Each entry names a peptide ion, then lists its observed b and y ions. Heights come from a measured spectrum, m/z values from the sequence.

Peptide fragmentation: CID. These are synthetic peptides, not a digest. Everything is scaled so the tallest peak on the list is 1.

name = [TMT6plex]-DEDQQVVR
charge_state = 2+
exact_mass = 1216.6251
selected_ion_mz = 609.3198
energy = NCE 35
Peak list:
175.119,0.05(y1)  274.187,0.06(y2)  345.197,0.21(b1)  373.256,0.03(y3)  437.225,0.01(y7++)  474.240,0.10(b2)
501.314,0.05(y4)  589.267,1.00(b3)  629.373,0.73(y5)  717.325,0.06(b4)  744.400,0.08(y6)  845.384,0.16(b5)
873.442,0.19(y7)  944.452,0.17(b6)  1043.521,0.19(b7)
END

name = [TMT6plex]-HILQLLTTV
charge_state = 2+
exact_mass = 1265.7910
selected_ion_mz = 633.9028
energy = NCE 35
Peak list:
219.134,0.07(y2)  320.182,0.11(y3)  361.232,0.31(b4++)  367.229,0.02(b1)  417.774,0.96(b5++)  433.266,0.04(y4)
474.316,0.95(b6++)  480.313,0.05(b2)  524.839,1.00(b7++)  546.350,0.07(y5)  575.363,0.13(b8++)  593.397,0.15(b3)
674.408,0.04(y6)  721.456,0.20(b4)  787.492,0.02(y7)  834.540,0.31(b5)  947.624,0.65(b6)  1048.672,0.16(b7)
END

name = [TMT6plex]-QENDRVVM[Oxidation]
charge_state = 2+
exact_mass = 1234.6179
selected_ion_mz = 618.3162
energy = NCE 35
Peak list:
436.725,0.30(b5++)  486.259,0.20(b6++)  487.271,0.20(b2)  520.291,0.50(y4)  535.793,1.00(b7++)  601.314,0.50(b3)
716.341,0.60(b4)  749.361,0.10(y6)
END

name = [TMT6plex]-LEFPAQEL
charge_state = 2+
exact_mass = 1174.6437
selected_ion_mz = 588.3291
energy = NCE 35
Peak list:
261.145,0.18(y2)  343.254,0.09(b1)  389.203,0.14(y3)  472.297,0.18(b2)  557.293,0.73(y5)  619.365,1.00(b3)
704.361,0.14(y6)  787.455,0.41(b5)  915.514,1.00(b6)  1044.556,0.09(b7)
END

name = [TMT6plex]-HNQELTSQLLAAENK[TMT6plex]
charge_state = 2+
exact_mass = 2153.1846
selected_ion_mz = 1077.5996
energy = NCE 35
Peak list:
367.229,0.11(b1)  376.276,0.06(y1)  490.319,1.00(y2)  609.331,0.49(b3)  619.361,0.69(y3)  690.398,0.78(y4)
732.904,0.13(b11++)  738.373,0.22(b4)  761.435,0.77(y5)  832.944,0.14(b13++)  851.457,0.33(b5)  874.520,0.21(y6)
952.505,0.23(b6)  987.604,0.33(y7)  1115.662,0.16(y8)  1167.596,0.17(b8)  1202.694,0.21(y9)  1280.680,0.35(b9)
1303.742,0.23(y10)  1393.764,0.43(b10)  1416.826,0.50(y11)  1464.801,0.25(b11)  1545.869,0.36(y12)  1664.880,0.08(b13)
1673.927,0.14(y13)  1778.923,0.09(b14)  1787.970,0.57(y14)
END

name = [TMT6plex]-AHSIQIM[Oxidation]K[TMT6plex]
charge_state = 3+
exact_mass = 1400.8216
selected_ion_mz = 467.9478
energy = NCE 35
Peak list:
219.637,0.01(b2++)  262.159,0.08(y2++)  263.153,0.05(b3++)  301.207,0.01(b1)  318.701,0.17(y3++)  319.695,0.13(b4++)
376.276,0.23(y1)  382.731,0.25(y4++)  383.724,1.00(b5++)  438.266,0.08(b2)  439.273,0.07(y5++)  440.266,0.36(b6++)
513.784,0.12(b7++)  523.311,0.34(y2)  525.298,0.16(b3)  636.395,0.23(y3)  638.382,0.42(b4)  764.454,0.06(y4)
766.441,0.09(b5)
END

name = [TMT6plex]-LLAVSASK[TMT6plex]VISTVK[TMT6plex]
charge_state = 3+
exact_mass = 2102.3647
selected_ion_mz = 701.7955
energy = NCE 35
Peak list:
343.254,0.34(b1)  376.276,0.31(y1)  456.338,0.32(b2)  475.344,0.16(y2)  527.375,0.31(b3)  576.392,0.20(y3)
614.905,0.49(b8++)  616.921,0.07(y7++)  626.444,0.24(b4)  660.437,0.23(y8++)  663.424,0.81(y4)  664.439,0.88(b9++)
713.476,0.08(b5)  720.981,0.53(b10++)  739.471,0.60(y10++)  764.497,0.18(b11++)  776.508,0.48(y5)  784.513,0.08(b6)
789.006,0.24(y11++)  815.021,0.06(b12++)  824.524,0.46(y12++)  864.555,0.05(b13++)  871.545,0.08(b7)  875.576,0.24(y6)
881.066,1.00(y13++)  1228.803,0.01(b8)  1232.834,0.01(y7)  1319.866,0.03(y8)  1327.871,0.02(b9)  1440.955,0.02(b10)
1477.935,0.01(y10)
END

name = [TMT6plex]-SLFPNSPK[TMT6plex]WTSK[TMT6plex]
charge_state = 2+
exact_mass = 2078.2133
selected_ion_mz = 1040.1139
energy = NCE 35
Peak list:
317.202,0.08(b1)  376.276,0.17(y1)  430.286,0.20(b2)  463.308,0.07(y2)  564.355,0.05(y3)  577.355,0.40(b3)
602.876,0.11(y6++)  646.392,0.08(y7++)  665.400,0.04(b8++)  674.407,0.05(b4)  703.414,0.06(y8++)  750.435,0.08(y4)
751.940,0.52(y9++)  758.440,0.04(b9++)  788.450,0.11(b5)  825.474,0.32(y10++)  852.480,0.09(b11++)  875.482,0.15(b6)
882.016,0.14(y11++)  972.535,0.05(b7)  1204.745,0.28(y6)  1291.777,0.14(y7)  1329.793,0.03(b8)  1405.820,0.11(y8)
1502.873,1.00(y9)  1515.872,0.03(b9)  1649.942,0.19(y10)  1703.952,0.01(b11)
END